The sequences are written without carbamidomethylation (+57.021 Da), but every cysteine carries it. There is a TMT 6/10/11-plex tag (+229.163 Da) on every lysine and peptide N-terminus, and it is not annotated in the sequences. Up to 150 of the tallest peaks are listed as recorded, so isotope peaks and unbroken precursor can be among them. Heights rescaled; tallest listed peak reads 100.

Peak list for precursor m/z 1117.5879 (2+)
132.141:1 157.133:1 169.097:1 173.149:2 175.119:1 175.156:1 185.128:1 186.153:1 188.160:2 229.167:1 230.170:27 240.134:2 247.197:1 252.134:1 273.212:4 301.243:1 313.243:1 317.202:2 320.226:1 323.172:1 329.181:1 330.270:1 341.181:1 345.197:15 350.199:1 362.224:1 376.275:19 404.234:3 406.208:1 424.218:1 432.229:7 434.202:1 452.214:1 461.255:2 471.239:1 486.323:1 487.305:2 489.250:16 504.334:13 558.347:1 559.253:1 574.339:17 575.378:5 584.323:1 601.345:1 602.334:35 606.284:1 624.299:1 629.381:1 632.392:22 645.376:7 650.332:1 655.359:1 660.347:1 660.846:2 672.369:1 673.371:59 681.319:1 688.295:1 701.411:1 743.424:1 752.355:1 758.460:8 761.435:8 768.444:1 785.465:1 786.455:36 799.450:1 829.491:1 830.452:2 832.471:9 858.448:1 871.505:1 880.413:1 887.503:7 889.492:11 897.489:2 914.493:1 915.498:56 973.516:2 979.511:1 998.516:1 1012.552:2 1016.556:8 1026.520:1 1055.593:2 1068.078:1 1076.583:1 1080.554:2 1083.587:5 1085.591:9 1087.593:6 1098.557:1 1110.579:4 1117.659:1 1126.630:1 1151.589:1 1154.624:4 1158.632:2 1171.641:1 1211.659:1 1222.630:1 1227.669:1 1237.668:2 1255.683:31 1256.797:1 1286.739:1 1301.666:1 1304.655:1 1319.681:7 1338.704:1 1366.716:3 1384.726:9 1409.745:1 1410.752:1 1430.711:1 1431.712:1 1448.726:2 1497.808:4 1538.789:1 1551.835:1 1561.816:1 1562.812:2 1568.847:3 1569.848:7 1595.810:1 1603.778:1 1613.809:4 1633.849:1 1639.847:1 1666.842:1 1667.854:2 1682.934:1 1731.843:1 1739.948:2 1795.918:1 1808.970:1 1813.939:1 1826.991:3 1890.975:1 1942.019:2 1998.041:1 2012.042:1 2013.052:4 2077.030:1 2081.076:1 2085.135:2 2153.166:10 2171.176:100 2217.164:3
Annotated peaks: y1 = 376.275, y2 = 504.334, y4 = 632.392, y5 = 761.435, y6 = 832.471, y7 = 979.511, y8 = 1080.554, y9 = 1151.589, y10 = 1222.630, y11 = 1319.681, y11++ = 660.347, y12 = 1448.726, y13 = 1561.816, b1 = 345.197, b2 = 432.229, b3 = 489.250, b4 = 602.334, b5 = 673.371, b6 = 786.455, b7 = 915.498, b8 = 1012.552, b9 = 1083.587, b10 = 1154.624, b11 = 1255.683, y2-H2O = 486.323, y2-NH3 = 487.305, y3-NH3 = 558.347, y5-H2O = 743.424, y8-CH4SO = 1016.556, y9-CH4SO = 1087.593, y10-CH4SO = 1158.632, y11-H2O = 1301.666, y12-CH4SO = 1384.726, y12-H2O = 1430.711, y13-CH4SO = 1497.808, y14-CH4SO = 1568.847, b3-H2O = 471.239, b4-H2O = 584.323, b5-H2O = 655.359, b6-H2O = 768.444, b7-H2O = 897.489, b11-H2O = 1237.668, b12-CH4SO = 1338.704, b13-CH4SO = 1409.745, b14-CH4SO = 1538.789, b15-CH4SO = 1595.810, b16-CH4SO = 1666.842, a1 = 317.202, a2 = 404.234, a3 = 461.255, a4 = 574.339, a5 = 645.376, a6 = 758.460, a7 = 887.503, a9 = 1055.593, a10 = 1126.630, a11 = 1227.669, precursor-CH4SO++ = 1085.591, LA-CO internal = 157.133, PA internal = 169.097, LA internal = 185.128, PAA internal = 240.134, SGLA internal = 329.181, PAAT internal = 341.181, PAATM(ox)A internal = 559.253, intact tag = 230.170
Sequences that fit: {"DSGLAIEPAATM(ox)AEGAQK": "almost certain"}
Modifications: oxidation on M12
Chemical formula: C89[13C]8H162N22[15N]2O33S
Monoisotopic mass: 2233.1666 Da
Error: -2.4 ppm
Intensity explained: 69%
Cleavages seen: 16 of 17
Organism: Staphylococcus aureus
Residues the ladder does not order: G15-A16

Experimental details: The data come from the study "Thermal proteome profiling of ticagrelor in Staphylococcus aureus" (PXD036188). The sample was prepared from Staphylococcus aureus. Cells or lysate treated with ticagrelor doses, heated across a temperature range; soluble protein collected, processed by modified SP3, trypsin-digested, TMT-labelled, analysed by shotgun LC-MS/MS on a Q Exactive Orbitrap. Sample conditions: tmt mix: ticagrelor doses and temperatures (2D thermal proteome profiling). The peptides result from digestion with trypsin. The spectra were recorded on Q Exactive.